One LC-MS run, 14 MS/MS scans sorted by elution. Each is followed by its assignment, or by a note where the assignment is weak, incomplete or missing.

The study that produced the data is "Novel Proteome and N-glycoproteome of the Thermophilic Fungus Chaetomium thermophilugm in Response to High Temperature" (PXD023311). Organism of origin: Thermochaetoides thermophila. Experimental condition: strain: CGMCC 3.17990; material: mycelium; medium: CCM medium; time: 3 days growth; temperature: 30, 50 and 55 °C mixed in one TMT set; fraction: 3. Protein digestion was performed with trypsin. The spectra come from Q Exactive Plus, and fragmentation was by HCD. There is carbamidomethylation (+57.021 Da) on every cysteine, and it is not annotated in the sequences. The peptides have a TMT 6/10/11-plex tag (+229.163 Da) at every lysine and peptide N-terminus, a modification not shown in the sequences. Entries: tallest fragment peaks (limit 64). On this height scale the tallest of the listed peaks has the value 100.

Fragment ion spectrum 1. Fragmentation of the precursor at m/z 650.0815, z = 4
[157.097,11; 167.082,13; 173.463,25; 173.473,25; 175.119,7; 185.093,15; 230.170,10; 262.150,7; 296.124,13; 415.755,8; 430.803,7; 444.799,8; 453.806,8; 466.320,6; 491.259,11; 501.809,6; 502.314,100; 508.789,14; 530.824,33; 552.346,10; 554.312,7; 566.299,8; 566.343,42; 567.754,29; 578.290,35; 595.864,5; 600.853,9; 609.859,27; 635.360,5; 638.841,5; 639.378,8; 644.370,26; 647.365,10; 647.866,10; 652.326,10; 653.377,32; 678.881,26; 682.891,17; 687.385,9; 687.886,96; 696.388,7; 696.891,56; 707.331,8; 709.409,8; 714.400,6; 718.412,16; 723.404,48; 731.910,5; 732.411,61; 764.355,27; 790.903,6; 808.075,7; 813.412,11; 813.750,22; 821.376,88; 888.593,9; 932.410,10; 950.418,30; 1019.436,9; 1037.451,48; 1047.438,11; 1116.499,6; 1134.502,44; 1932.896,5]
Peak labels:
175.119  y1 +R
262.150  y2 +S
491.259  y4 +TQ
578.290  y5 +S
707.331  y6 +E
764.355  y7 +G
821.376  y8 +G
950.418  y9 +E
1037.451  y10 +S
1134.502  y11 +P
567.754  y11²⁺
888.593  b4
444.799  b4²⁺
502.314  b5²⁺ +N(+0.98)
530.824  b6²⁺ +G
566.343  b7²⁺ +A
609.859  b8²⁺ +S
653.377  b9²⁺ +S
696.891  b10²⁺ +S
732.411  b11²⁺ +A
932.410  y9-H2O
1019.436  y10-H2O
1116.499  y11-H2O
600.853  b8-H2O²⁺
644.370  b9-H2O²⁺
687.886  b10-H2O²⁺
723.404  b11-H2O²⁺
157.097  internal-PS-CO
167.082  internal-PS-H2O
185.093  internal-PS
230.170  cleaved tag
Best hit: KTTVN(+0.98)GASSSAPSEGGESTQSR
Posterior probability: 99%
Formula: C99[13C]8H179N29[15N]2O43; Mass error: -0.5 ppm; Matched intensity: 74%; From protein: Nucleoporin NUP152 (NUP152, G0SDP9)

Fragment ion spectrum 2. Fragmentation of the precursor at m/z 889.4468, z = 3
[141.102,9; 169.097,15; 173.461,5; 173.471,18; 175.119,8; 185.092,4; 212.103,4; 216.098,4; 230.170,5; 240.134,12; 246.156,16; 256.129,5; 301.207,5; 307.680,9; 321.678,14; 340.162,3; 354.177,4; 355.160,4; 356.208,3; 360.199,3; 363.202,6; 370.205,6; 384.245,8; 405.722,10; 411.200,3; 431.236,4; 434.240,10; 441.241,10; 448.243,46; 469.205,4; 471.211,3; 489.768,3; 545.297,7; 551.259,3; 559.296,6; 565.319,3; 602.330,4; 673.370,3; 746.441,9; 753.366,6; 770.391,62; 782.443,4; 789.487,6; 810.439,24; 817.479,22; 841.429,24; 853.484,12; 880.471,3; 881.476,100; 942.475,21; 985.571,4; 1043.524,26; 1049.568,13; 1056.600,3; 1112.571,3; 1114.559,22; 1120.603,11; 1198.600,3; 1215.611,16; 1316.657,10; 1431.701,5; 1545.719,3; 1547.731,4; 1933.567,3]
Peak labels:
175.119  y1 +R
246.156  y2 +A
360.199  y3 +N
431.236  y4 +A
559.296  y5 +Q
770.391  y7 +PN
841.429  y8 +A
942.475  y9 +T
1043.524  y10 +T
1114.559  y11 +A
1215.611  y12 +T
1316.657  y13 +T
1545.719  y15 +NN(+0.98)
301.207  b1 +A
448.243  b2 +M(+15.99)
545.297  b3 +P
810.439  b6 +PPA
881.476  b7 +A
1049.568  b9 +PA
1120.603  b10 +A
753.366  y7-NH3
384.245  b2-CH4SO
746.441  b6-CH4SO
817.479  b7-CH4SO
985.571  b9-CH4SO
1056.600  b10-CH4SO
782.443  a6
853.484  a7
141.102  internal-PA-CO
169.097  internal-PA
212.103  internal-PN
240.134  internal-PAA
340.162  internal-PNQ
354.177  internal-PAAN
363.202  internal-PPPA
411.200  internal-APNQ
434.240  internal-PPPAA
469.205  internal-PAANN(+0.98)
230.170  cleaved tag
Best hit: AM(+15.99)PPPAAPAANN(+0.98)TTATTAPNQANAR as its M+1 isotope
Posterior probability: 75%
Runners-up: AM(+15.99)PPPAAPAAN(+0.98)NTTATTAPNQANAR as its M+1 isotope, probability 15%
From protein: LisH domain-containing protein (CTHT_0047260, G0S9V0)

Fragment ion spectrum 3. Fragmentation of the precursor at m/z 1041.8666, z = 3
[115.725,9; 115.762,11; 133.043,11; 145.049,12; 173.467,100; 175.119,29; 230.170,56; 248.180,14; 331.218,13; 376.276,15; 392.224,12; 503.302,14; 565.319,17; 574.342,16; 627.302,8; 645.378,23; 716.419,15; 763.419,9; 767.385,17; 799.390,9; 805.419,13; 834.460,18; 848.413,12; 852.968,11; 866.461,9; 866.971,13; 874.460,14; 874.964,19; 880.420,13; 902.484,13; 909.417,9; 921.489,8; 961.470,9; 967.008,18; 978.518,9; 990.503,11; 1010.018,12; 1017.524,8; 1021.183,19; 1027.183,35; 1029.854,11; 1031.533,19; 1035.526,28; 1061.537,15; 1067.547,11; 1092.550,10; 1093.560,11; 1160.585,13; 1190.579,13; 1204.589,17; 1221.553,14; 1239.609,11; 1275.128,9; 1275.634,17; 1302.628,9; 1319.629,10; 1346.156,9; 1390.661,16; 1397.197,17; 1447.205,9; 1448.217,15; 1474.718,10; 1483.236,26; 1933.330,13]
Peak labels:
175.119  y1 +R
805.419  y9
990.503  y11 +NA
1061.537  y12 +A
1190.579  y13 +E
1319.629  y14 +E
1390.661  y15 +A
874.460  y16²⁺ +K
1160.585  y21²⁺
1239.609  y23²⁺ +AS
1275.128  y24²⁺ +A
331.218  b1 +T
503.302  b3 +TA
574.342  b4 +A
645.378  b5 +A
716.419  b6 +A
1031.533  b9 +SNN
866.971  b13²⁺
902.484  b14²⁺ +A
967.008  b15²⁺ +E
1346.156  b24²⁺
1474.718  b27²⁺ +SGI
1035.526  p-H2O³⁺
230.170  cleaved tag
874.964  y16²⁺+i
1275.634  y24²⁺+i
Best hit: TTAAAASNNNTEKAEEANAGTSAGSGIR as its M+1 isotope
Posterior probability: 99%
Formula: C120[13C]8H214N38[15N]2O50; Matched intensity: 43%; From protein: Uncharacterized protein (CTHT_0053710, G0SBI6)

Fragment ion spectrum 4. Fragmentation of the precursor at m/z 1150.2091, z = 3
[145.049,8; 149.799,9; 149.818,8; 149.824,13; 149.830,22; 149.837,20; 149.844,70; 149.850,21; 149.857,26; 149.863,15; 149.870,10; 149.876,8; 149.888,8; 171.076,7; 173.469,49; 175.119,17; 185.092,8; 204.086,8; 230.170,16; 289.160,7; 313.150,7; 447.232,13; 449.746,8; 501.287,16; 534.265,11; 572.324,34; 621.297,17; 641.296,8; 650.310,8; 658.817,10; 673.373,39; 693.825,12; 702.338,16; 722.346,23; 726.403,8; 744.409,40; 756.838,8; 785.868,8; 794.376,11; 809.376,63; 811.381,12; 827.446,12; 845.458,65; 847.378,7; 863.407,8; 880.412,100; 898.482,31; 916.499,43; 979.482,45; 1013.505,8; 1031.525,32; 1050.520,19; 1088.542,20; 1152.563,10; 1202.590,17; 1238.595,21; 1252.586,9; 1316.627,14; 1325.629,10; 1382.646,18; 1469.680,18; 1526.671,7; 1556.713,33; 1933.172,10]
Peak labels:
175.119  y1 +R
289.160  y2 +N
447.232  y4 +SA
534.265  y5 +S
621.297  y6 +S
722.346  y7 +T
809.376  y8 +S
880.412  y9 +A
979.482  y10 +V
1050.520  y11 +A
1238.595  y13 +ST
1325.629  y14 +S
1382.646  y15 +G
1469.680  y16 +S
1556.713  y17 +S
501.287  b3 +EAA
572.324  b4 +A
673.373  b5 +T
744.409  b6 +A
845.458  b7 +T
916.499  b8 +A
1031.525  b9 +N(+0.98)
1088.542  b10 +G
1202.590  b11 +N
1316.627  b12 +N
726.403  b6-H2O
827.446  b7-H2O
898.482  b8-H2O
1013.505  b9-H2O
230.170  cleaved tag
Best hit: EAAATATAN(+0.98)GNNSTTSSISSGSSTAVASTSSSANR
Posterior probability: 90%
Formula: C131[13C]4H227N42[15N]O62; Mass error: +0.5 ppm; Matched intensity: 63%; From protein: Uncharacterized protein (CTHT_0005230, G0RY33)

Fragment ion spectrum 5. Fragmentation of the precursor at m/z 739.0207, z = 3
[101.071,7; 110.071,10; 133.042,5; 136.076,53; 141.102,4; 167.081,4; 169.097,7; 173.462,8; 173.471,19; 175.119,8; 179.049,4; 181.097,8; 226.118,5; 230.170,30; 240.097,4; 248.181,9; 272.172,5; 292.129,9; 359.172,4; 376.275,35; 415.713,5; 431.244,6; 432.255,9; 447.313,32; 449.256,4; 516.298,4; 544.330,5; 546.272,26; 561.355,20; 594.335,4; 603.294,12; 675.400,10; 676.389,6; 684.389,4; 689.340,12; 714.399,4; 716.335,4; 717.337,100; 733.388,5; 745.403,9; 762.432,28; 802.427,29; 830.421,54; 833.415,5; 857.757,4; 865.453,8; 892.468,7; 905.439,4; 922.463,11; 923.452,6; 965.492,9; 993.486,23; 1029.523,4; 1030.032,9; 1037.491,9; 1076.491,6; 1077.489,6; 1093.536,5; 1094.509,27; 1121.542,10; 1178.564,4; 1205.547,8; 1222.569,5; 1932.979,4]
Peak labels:
376.275  y1 +K
447.313  y2 +A
561.355  y3 +N
675.400  y4 +N
762.432  y5 +S
922.463  y6 +C
1037.491  y7 +N(+0.98)
1094.509  y8 +G
1222.569  y9 +Q
431.244  b3 +SGG
546.272  b4 +N(+0.98)
603.294  b5 +G
717.337  b6 +N
830.421  b7 +I
993.486  b8 +Y
1121.542  b9 +Q
1178.564  b10 +G
544.330  y3-NH3
745.403  y5-NH3
905.439  y6-NH3
1076.491  y8-H2O
1077.489  y8-NH3
1205.547  y9-NH3
689.340  a6
802.427  a7
965.492  a8
292.129  internal-YQ
101.071  imm(Q)
133.042  imm(C(cam))
136.076  imm(Y)
230.170  cleaved tag
Best hit: SGGN(+0.98)GNIYQGN(+0.98)CSNNAK
Posterior probability: 98%
Formula: C84[13C]8H145N25[15N]2O34S; Mass error: +1.2 ppm; Matched intensity: 75%; From protein: Hydrophobin (CTHT_0019460, G0S330)

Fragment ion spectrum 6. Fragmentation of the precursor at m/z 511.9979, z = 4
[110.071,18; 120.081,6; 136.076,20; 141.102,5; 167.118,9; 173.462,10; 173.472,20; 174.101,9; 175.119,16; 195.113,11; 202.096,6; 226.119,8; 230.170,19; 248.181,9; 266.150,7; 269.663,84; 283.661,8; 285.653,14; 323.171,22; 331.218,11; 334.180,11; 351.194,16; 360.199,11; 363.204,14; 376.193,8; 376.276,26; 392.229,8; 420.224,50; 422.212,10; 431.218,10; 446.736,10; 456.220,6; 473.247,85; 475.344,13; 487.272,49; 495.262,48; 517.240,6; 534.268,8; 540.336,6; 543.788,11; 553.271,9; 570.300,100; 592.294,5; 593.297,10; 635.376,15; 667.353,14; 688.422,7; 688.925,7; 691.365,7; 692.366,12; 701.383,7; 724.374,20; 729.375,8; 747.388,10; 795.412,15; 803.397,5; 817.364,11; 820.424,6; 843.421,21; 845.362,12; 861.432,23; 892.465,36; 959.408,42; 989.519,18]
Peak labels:
175.119  y1 +R
376.193  y3 +SN
473.247  y4 +P
570.300  y5 +P
285.653  y5²⁺
667.353  y6 +P
334.180  y6²⁺
724.374  y7 +G
795.412  y8 +A
892.465  y9 +P
446.736  y9²⁺
989.519  y10 +P
495.262  y10²⁺
543.788  y11²⁺ +P
331.218  b1 +T
845.362  b5
959.408  b6 +N
456.220  y4-NH3
553.271  y5-NH3
592.294  y12-NH3²⁺
487.272  b3-H3PO4
747.388  b5-H3PO4
861.432  b6-H3PO4
817.364  a5
167.118  internal-PP-CO
195.113  internal-PP
226.119  internal-PAG
266.150  internal-PPA
323.171  internal-PPAG
363.204  internal-PPPA
420.224  internal-PPPAG
136.076  imm(Y)
230.170  cleaved tag
Best hit: TSS(+79.97)PYNPPPAGPPPSNR
Posterior probability: 70%
Runners-up: TS(+79.97)SPYNPPPAGPPPSNR, probability 30%
From protein: Protein transport protein SEC31 (CTHT_0002660, G0RZE3)

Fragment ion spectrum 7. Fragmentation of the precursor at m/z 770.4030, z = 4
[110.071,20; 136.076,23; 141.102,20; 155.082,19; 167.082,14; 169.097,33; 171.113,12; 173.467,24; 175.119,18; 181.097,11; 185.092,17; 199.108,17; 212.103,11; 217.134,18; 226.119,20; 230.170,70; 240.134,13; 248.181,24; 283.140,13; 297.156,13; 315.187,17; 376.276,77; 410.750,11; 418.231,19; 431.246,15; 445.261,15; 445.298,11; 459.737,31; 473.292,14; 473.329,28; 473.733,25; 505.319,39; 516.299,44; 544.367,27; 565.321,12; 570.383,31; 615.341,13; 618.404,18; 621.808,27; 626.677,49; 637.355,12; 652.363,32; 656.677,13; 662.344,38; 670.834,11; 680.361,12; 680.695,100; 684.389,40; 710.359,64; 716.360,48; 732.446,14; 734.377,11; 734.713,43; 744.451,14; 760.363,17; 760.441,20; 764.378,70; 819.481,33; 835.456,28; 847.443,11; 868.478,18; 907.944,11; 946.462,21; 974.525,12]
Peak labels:
376.276  y1 +K
505.319  y2 +E
618.404  y3 +L
732.446  y4 +N
819.481  y5 +S
615.341  y9²⁺
946.462  b6
473.733  b6²⁺
621.808  b10²⁺
652.363  b4-H3PO4
110.071  imm(H)
230.170  cleaved tag
Best hit: TTHT(+79.97)PVPAAGPPPSTAGPGQQSNLEK
Posterior probability: 55%
Runners-up: TT(+79.97)HTPVPAAGPPPSTAGPGQQSNLEK, probability 15%; T(+79.97)THTPVPAAGPPPSTAGPGQQSNLEK, probability 5%; anything else, probability 25%

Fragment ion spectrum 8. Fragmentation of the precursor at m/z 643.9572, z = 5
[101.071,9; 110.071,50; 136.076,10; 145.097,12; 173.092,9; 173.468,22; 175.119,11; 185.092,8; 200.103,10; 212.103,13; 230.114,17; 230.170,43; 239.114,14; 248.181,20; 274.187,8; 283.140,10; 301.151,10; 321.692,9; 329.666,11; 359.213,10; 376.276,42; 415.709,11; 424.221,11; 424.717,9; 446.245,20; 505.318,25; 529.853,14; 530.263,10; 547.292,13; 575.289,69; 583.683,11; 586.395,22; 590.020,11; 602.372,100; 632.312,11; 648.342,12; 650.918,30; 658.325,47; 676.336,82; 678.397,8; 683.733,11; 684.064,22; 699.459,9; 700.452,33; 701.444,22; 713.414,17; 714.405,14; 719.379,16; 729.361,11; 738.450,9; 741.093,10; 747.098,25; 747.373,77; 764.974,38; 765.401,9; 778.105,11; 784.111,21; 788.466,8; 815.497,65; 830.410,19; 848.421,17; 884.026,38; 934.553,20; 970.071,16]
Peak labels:
376.276  y1 +K
505.318  y2 +E
602.372  y3 +P
701.444  y4 +V
529.853  y5²⁺ +K
586.395  y6²⁺ +I
650.918  y7²⁺ +E
700.452  y8²⁺ +V
764.974  y9²⁺ +E
815.497  y10²⁺ +T
884.026  y11²⁺ +H
934.553  y12²⁺ +T
970.071  y13²⁺ +A
713.414  y15³⁺ +AQ
747.098  y16³⁺ +T
359.213  b1 +E
446.245  b2 +S
575.289  b3 +E
676.336  b4 +T
747.373  b5 +A
848.421  b6 +T
658.325  b4-H2O
729.361  b5-H2O
830.410  b6-H2O
547.292  a3
648.342  a4
719.379  a5
145.097  internal-TA-CO
173.092  internal-TA
200.103  internal-AQ
212.103  internal-TQ-H2O
230.114  internal-TQ
239.114  internal-TH
283.140  internal-ATQ-H2O
301.151  internal-ATQ
699.459  internal-VEIK
101.071  imm(Q)
110.071  imm(H)
230.170  cleaved tag
Best hit: ESETATQTAQATHTEVEIKVPEK as its M+1 isotope
Posterior probability: 98%
Formula: C130[13C]12H235N32[15N]3O48; Matched intensity: 79%; From protein: Putative woronin body protein (CTHT_0014000, G0S1L2)

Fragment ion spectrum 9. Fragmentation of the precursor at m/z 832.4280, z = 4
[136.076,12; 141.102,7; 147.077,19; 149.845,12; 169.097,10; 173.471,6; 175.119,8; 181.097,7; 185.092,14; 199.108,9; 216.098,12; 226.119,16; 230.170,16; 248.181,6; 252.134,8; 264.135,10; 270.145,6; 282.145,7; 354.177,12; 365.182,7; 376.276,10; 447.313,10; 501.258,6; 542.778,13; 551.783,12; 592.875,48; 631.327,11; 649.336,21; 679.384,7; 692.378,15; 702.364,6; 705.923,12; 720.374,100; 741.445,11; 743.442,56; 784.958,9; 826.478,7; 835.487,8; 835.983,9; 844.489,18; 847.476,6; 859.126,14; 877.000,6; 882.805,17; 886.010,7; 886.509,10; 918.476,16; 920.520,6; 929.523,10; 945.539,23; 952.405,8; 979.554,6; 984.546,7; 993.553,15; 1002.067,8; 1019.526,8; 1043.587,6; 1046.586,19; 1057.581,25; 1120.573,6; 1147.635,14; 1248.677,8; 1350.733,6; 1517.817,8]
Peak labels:
175.119  y1 +R
743.442  y7
844.489  y8 +T
945.539  y9 +T
1046.586  y10 +T
1147.635  y11 +T
1248.677  y12 +T
1517.817  y15 +PAT
649.336  b5
720.374  b6 +A
918.476  b8 +PT
1019.526  b9 +T
1120.573  b10 +T
826.478  y8-H2O
631.327  b5-H2O
702.364  b6-H2O
692.378  a6
252.134  internal-APT-H2O
270.145  internal-APT
230.170  cleaved tag
Best hit: GSTSSAPTTTATGSENQPATTTTTTPSLASLR as its M+2 isotope
Posterior probability: 80%
Runners-up: GSTSSAPTTTATGSEN(+0.98)QPATTTTTTPSLASLR as its M+1 isotope, probability 5%
From protein: RNB domain-containing protein (CTHT_0027950, G0S7F4)

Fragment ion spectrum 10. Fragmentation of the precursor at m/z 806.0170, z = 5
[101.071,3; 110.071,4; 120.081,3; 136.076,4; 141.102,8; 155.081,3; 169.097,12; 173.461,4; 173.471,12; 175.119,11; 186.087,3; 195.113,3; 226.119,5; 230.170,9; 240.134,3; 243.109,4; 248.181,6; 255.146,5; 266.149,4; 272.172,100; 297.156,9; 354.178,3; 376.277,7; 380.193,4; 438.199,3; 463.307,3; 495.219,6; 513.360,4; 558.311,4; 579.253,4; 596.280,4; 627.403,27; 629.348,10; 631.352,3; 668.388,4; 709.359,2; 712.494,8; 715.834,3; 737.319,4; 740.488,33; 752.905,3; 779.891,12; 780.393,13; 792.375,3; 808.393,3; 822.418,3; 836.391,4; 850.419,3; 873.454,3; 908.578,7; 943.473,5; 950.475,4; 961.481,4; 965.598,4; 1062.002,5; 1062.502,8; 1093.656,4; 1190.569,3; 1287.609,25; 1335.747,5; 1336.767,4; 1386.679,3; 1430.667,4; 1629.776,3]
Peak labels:
175.119  y1 +R
272.172  y2 +P
709.359  y7
780.393  y8 +A
779.891  y16²⁺
950.475  y20²⁺
513.360  b3 +LGL
627.403  b4 +N
740.488  b5 +L
908.578  b7 +PA
965.598  b8 +G
1093.656  b9 +Q
1335.747  b11 +NQ
255.146  y2-NH3
961.481  y10-H2O
1386.679  y14-H2O
712.494  a5
141.102  internal-PA-CO
155.081  internal-PG
169.097  internal-PA
186.087  internal-GQ
195.113  internal-PP
226.119  internal-QP
243.109  internal-QN
266.149  internal-PPA
297.156  internal-QPA
354.178  internal-PAGQ
438.199  internal-PGAPD
495.219  internal-PPAN(+0.98)N
596.280  internal-PAGQNQ
101.071  imm(Q)
230.170  cleaved tag
Best hit: LGLNLPAGQNQPAQPPAN(+0.98)NGGQVPGGDRPAQAPGAPDPR as its M+1 isotope
Posterior probability: 35%
Runners-up: LGLNLPAGQNQPAQPPAN(+0.98)N(+0.98)GGQVPGGDRPAQAPGAPDPR, probability 30%; LGLNLPAGQNQPAQ(+0.98)PPANNGGQVPGGDRPAQAPGAPDPR as its M+1 isotope, probability 10%; LGLNLPAGQNQPAQ(+0.98)PPANN(+0.98)GGQVPGGDRPAQAPGAPDPR, probability 10%; anything else, probability 15%
From protein: RING-type E3 ubiquitin transferase (CTHT_0068020, G0SGY6)

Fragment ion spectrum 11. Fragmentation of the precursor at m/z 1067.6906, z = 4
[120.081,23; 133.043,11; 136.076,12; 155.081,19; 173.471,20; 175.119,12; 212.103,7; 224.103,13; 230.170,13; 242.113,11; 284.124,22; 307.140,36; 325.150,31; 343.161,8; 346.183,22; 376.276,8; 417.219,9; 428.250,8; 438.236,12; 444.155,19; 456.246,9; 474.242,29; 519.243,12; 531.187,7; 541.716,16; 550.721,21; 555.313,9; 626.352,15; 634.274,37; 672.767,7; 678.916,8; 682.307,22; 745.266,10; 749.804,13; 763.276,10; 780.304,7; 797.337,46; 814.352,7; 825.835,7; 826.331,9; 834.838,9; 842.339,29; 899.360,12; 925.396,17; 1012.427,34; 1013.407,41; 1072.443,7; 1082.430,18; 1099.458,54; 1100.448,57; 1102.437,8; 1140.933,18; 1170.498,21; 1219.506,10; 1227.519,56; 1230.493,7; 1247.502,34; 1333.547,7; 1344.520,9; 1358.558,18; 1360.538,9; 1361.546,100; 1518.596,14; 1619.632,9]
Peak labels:
175.119  y1 +R
346.183  y3 +GN
417.219  y4 +A
474.242  y5 +G
634.274  y6 +C
797.337  y7 +Y
925.396  y8 +Q
1012.427  y9 +S
1099.458  y10 +S
1170.498  y11 +A
1227.519  y12 +G
1358.558  y13 +M
1518.596  y14 +C
1619.632  y15 +T
1140.933  y21²⁺
519.243  b2 +EC
682.307  b3 +Y
842.339  b4 +C
899.360  b5 +G
1013.407  b6 +N
1247.502  b8 +SF
1361.546  b9 +N
780.304  y7-NH3
541.716  y10-NH3²⁺
1082.430  b7-H2O
1344.520  b9-NH3
1219.506  a8
1333.547  a9
155.081  internal-PG
212.103  internal-NP
224.103  internal-PGS-H2O
242.113  internal-PGS
284.124  internal-PGE
343.161  internal-PGST
444.155  internal-PGEC
456.246  internal-PGSTL
531.187  internal-PGECS
555.313  internal-PGSTLV
120.081  imm(F)
133.043  imm(C(cam))
136.076  imm(Y)
230.170  cleaved tag
Best hit: ECYCGNSFNPGSTLVAPGECSMTCMGASSQYCGAGNR as its M+1 isotope
Posterior probability: 98%
Formula: C168[13C]4H265N50[15N]O62S7; Matched intensity: 74%; From protein: Glyoxal oxidase-like protein (CTHT_0053960, G0SBL0)

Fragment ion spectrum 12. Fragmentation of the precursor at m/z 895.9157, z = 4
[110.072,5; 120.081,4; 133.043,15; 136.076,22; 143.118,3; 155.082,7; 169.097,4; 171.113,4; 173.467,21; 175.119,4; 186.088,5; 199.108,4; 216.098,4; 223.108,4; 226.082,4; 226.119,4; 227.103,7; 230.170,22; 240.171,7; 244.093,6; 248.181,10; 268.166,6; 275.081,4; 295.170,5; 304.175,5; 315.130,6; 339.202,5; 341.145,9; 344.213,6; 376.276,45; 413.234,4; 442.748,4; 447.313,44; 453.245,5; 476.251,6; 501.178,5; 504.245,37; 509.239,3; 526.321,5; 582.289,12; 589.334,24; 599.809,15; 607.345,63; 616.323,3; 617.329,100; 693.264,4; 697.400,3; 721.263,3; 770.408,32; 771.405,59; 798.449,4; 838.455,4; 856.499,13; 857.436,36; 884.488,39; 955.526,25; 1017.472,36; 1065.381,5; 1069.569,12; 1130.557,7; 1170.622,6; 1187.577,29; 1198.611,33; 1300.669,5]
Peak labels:
376.276  y1 +K
447.313  y2 +A
607.345  y3 +C
304.175  y3²⁺
770.408  y4 +Y
857.436  y5 +S
1017.472  y6 +C
509.239  y6²⁺
1130.557  y7 +L
1187.577  y8 +G
1300.669  y9 +I
344.213  b1 +N
504.245  b2 +C
617.329  b3 +I
771.405  b5 +PG
884.488  b6 +I
955.526  b7 +A
1069.569  b8 +N
1198.611  b9 +E
476.251  a2
589.334  a3
1170.622  a9
143.118  internal-GI-CO
155.082  internal-PG
171.113  internal-GI
186.088  internal-AN
199.108  internal-EP-CO
216.098  internal-NE-CO
226.082  internal-NE-H2O
227.103  internal-EP
244.093  internal-NE
268.166  internal-IPG
315.130  internal-ANE
339.202  internal-PGIA
341.145  internal-NEP
453.245  internal-PGIAN
582.289  internal-PGIANE
133.043  imm(C(cam))
136.076  imm(Y)
230.170  cleaved tag
Best hit: NCIPGIANEPEN(+0.98)CGYGNSTIGLCSYCAK as its M+2 isotope
Posterior probability: 40%
Runners-up: NCIPGIANEPENCGYGN(+0.98)STIGLCSYCAK as its M+2 isotope, probability 35%; NCIPGIANEPENCGYGNSTIGLCSYCAK as its M+3 isotope, probability 15%
From protein: SH3 domain-containing protein (CTHT_0034660, G0S6E8)

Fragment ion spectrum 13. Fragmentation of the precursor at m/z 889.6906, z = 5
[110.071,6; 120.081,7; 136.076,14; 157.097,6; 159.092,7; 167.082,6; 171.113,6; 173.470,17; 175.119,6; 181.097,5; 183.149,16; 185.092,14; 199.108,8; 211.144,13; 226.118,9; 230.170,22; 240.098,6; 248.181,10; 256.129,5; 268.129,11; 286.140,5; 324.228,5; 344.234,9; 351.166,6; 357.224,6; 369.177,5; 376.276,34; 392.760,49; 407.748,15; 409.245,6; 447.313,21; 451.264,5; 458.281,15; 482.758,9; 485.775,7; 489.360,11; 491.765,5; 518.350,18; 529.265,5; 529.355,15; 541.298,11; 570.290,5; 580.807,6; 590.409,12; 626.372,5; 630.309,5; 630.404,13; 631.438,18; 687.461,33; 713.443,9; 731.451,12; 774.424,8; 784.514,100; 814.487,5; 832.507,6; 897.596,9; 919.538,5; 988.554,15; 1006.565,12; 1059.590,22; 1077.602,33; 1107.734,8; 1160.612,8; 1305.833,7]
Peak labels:
376.276  y1 +K
489.360  y2 +L
590.409  y3 +T
687.461  y4 +P
344.234  y4²⁺
784.514  y5 +P
392.760  y5²⁺
897.596  y6 +L
1107.734  y8 +PI
1305.833  y10 +PT
529.355  b3 +SLV
630.404  b4 +T
731.451  b5 +T
832.507  b6 +T
919.538  b7 +S
1006.565  b8 +S
1077.602  b9 +A
713.443  b5-H2O
814.487  b6-H2O
988.554  b8-H2O
1059.590  b9-H2O
157.097  internal-PS-CO
167.082  internal-PS-H2O
171.113  internal-TP-CO
181.097  internal-TP-H2O
183.149  internal-PI-CO
185.092  internal-PS
199.108  internal-TP
211.144  internal-PI
226.118  internal-QP
256.129  internal-SAP
268.129  internal-PST-H2O
286.140  internal-PST
324.228  internal-PIL
409.245  internal-PTPI
529.265  internal-PSTTAA
570.290  internal-PSNSAL
230.170  cleaved tag
Best hit: SLVTTTSSAPSTTAATPSNSALTTTTTTQQPTPILPPTLK as its M+1 isotope
Posterior probability: 75%
Runners-up: SLVTTTSSAPSTTAATPSN(+0.98)SALTTTTTTQQPTPILPPTLK, probability 10%; anything else, probability 15%
From protein: Peroxisomal membrane protein PEX14 (CTHT_0004920, G0RY02)

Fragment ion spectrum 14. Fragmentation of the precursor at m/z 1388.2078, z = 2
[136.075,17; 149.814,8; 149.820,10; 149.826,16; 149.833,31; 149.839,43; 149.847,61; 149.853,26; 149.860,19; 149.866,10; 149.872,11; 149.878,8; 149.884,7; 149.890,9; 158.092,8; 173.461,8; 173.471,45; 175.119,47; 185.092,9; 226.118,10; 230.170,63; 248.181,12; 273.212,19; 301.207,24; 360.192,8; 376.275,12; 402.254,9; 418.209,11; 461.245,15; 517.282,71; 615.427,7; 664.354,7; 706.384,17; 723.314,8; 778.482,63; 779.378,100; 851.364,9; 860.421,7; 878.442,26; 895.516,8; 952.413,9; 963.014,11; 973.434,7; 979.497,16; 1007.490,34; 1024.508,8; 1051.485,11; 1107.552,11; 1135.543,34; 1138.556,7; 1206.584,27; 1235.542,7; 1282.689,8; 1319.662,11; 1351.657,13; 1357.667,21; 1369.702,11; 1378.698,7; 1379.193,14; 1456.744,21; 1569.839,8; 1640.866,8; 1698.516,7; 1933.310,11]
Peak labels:
175.119  y1 +R
778.482  y6
301.207  b1 +A
402.254  b2 +T
517.282  b3 +D
664.354  b4 +F
779.378  b5 +D
878.442  b6 +V
1007.490  b7 +E
1135.543  b8 +Q
1206.584  b9 +A
1319.662  b10 +L
158.092  y1-NH3
273.212  a1
979.497  a7
1107.552  a8
1378.698  p-NH3²⁺
136.075  imm(Y)
230.170  cleaved tag
1379.193  p-NH3²⁺+i
Best hit: ATDFDVEQALSSTTNAN(+0.98)YTLIIR as its M+2 isotope
Posterior probability: 85%
Runners-up: anything else, probability 15%
Formula: C118[13C]4H194N29[15N]O43; Matched intensity: 50%; From protein: Uncharacterized protein (CTHT_0011220, G0S0U0)